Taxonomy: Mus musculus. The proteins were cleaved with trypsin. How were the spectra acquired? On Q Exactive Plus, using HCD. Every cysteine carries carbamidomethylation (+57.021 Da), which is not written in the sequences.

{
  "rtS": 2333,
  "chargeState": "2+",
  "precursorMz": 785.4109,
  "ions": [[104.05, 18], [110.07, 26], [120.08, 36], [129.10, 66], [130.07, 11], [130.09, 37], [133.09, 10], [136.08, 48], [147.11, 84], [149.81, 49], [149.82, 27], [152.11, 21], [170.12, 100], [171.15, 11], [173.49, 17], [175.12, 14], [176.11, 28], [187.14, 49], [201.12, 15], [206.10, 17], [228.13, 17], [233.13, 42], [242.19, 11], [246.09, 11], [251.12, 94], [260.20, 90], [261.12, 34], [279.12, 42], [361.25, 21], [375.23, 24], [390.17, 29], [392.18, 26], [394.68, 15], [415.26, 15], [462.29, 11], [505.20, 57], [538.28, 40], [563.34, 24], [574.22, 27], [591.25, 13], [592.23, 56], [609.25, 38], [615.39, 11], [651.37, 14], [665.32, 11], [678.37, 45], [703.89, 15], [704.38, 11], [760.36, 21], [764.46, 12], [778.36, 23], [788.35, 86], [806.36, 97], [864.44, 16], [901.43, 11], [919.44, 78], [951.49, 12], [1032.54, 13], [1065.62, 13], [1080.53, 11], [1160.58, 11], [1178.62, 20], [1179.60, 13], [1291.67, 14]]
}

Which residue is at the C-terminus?
Lysine (K)

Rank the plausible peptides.
- MFIGGLSWDTTK(hib)K [0.90]

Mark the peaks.
104.05 = imm. M, 120.08 = imm. F, 129.10 = y1-18, 130.09 = y1-17, 147.11 = y1, 228.13 = internal IGG, 251.12 = a2, 279.12 = b2, 361.25 = y2, 462.29 = y3, 563.34 = y4, 678.37 = y5, 864.44 = y6, 951.49 = y7, 1160.58 = y10-18, 1178.62 = y10

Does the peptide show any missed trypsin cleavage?
No, none.